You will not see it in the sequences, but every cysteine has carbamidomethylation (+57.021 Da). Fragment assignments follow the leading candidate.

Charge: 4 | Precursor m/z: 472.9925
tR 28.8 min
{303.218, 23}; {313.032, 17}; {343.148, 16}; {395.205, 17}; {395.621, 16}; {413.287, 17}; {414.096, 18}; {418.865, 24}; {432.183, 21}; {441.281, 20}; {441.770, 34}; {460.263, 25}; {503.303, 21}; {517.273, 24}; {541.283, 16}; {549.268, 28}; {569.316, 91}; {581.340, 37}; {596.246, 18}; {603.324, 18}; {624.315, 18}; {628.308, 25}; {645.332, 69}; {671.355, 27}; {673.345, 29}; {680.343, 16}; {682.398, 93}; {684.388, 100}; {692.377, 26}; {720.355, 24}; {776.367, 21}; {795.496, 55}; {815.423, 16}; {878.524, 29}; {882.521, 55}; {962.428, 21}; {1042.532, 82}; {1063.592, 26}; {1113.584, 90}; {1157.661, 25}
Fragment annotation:
- y2, 303.218
- y4, 569.316
- y5, 682.398
- y6, 795.496
- y7, 882.521
- y7^2, 441.770
- y8, 1042.532
- y9, 1113.584
- b4, 460.263
- b6, 645.332
- b7, 776.367
- b6-CH4SO, 581.340
- b6-NH3, 628.308
- int(EHK), 395.205
Match: KAM[Oxidation]LANMACSLIEHKR (almost certain, 98%)
Molecular formula: C78H137N25O23S3 | Share of listed intensity explained: 53% | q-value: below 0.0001 | Protein's organism: Flavobacterium johnsoniae

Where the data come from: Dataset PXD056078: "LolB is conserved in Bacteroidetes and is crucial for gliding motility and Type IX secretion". Material from Flavobacterium johnsoniae was analysed. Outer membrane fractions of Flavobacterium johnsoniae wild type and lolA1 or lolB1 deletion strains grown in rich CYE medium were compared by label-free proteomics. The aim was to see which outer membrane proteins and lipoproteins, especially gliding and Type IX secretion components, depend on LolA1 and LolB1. Peptides were produced with trypsin as the protease. Data were collected on timsTOF Pro.